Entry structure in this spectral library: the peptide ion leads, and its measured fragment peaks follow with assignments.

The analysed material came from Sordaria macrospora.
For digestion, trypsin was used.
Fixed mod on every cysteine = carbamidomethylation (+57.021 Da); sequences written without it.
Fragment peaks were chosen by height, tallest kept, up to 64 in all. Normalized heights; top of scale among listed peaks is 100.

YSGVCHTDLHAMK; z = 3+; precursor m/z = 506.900
	136.076:100 immonium Y
	129.102:29 y1-H2O
	223.108:19 a2
	1355.613:14 y12
	110.072:13 immonium H
	1268.582:12 y11
	147.113:10 y1
	278.153:10 y2
	133.061:10
	952.460:9 y8
	349.190:8 y3
	178.086:7
	815.410:7 y7
	130.086:6 y1-NH3
	119.049:6
	251.103:5 b2
	539.737:5
	196.438:5
	1094.480:5 y9-H2O
	133.043:4 immonium C(cam)
	524.794:4
	714.359:4 y6
	301.835:4
	669.310:4 y12-H2O²⁺
	599.336:3 y5
	169.134:3
	298.098:3 internal CH
	126.429:3
	504.223:3
	496.226:3
	870.365:3
	555.236:3
	197.129:2
	490.224:2
	147.044:2
	1112.479:2 y9
	120.081:2
	175.119:2
	835.356:2
	488.805:2
	586.272:2
	1078.461:2
	322.190:2 internal LHA
	556.746:2 y9²⁺
	538.260:2
	240.135:2
	251.152:2 internal LH
	126.408:2
	295.063:2
	126.439:2
	206.837:1
	486.242:1 y4
	124.039:1
	196.459:1
	350.486:1
	105.952:1
	216.136:1
	199.108:1
	162.707:1
	209.104:1 internal HA
Estimated probability: 99%

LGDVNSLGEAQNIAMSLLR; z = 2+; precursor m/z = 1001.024
	1302.685:100 y12
	1116.620:46 y10
	1616.843:29 y15
	1415.769:28 y13
	1502.799:25 y14
	690.397:24 y6
	286.139:23 b3
	1045.585:23 y9
	1245.666:18 y11
	917.524:16 y8
	488.320:14 y4
	1303.668:13
	357.213:12 a4
	619.362:9 y5
	803.484:8 y7
	551.244:7
	175.119:7 y1
	288.202:5 y2
	385.207:5 b4
	1284.666:5 y12-H2O
	569.256:5 b6-NH3
	499.250:4 b5
	1285.645:4 y12-NH3
	586.283:4 b6
	568.270:4 b6-H2O
	1503.780:4
	1484.770:4
	482.223:4 b5-NH3
	187.107:4 internal DV-CO
	454.231:4
	468.243:4
	315.164:3 internal NSL
	214.118:3 internal VN
	681.354:3 b7-H2O
	682.341:3 b7-NH3
	297.155:3 internal NSL-H2O
	654.335:3
	523.251:3
	567.314:3
	202.082:3 internal NS
	1598.804:2
	386.165:2 internal GDVN
	351.203:2
	699.364:2 b7
	1046.574:2
	541.259:2
	664.328:2
	593.306:2
	301.149:2 internal VNS
	409.207:2
	453.269:2
	272.125:2 internal GDV
	873.448:1
	671.368:1 a7
	215.101:1 internal DV
	258.109:1 internal GEA
	1246.620:1
	400.181:1
	401.286:1 y3
	1099.577:1
	1198.573:1 b12
	867.409:1
	1616.380:1
	369.215:1
Estimated probability: 99%

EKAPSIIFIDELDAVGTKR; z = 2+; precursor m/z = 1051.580
	1364.716:100
	1774.977:79
	887.990:75
	869.439:71
	1103.562:69 y10
	1476.802:69 y13
	1363.724:53 y12
	1216.656:50 y11
	1043.077:47 prec-NH3²⁺
	631.389:46 y6
	329.182:33 b3
	244.165:30
	923.506:23
	887.496:23 y16²⁺
	988.525:22 y9
	989.549:21
	540.229:20
	175.119:20 y1
	1844.999:19 y17
	626.274:18
	298.176:17 internal PSI
	210.026:17
	461.282:17 y4
	240.134:16 b2-H2O
	527.211:15
	411.259:14 internal PSII
	1590.886:13
	608.339:12 b6-H2O
	185.092:12 internal PS
	258.146:11 b2
	204.085:9
	1589.845:9
	1016.499:9
	987.556:8
	619.345:8
	1314.648:7
	859.490:7 y8
	739.436:7 b7
	1773.986:7 y16
	435.222:6
	270.108:6
	301.845:6
	311.172:6 b3-H2O
	1114.619:6 b10
	721.425:6 b7-H2O
	1677.928:6
	1210.560:6
	752.385:6
	1017.488:6
	482.295:5
	747.415:5
	999.556:5
	147.112:5
	639.292:5
	169.097:5 internal AP
	425.206:5
	383.263:5
	280.166:5 internal PSI-H2O
	772.380:4
	952.447:4
	228.135:4 internal AVG
	1614.685:4
	178.053:4
	887.811:4
Estimated probability: 99%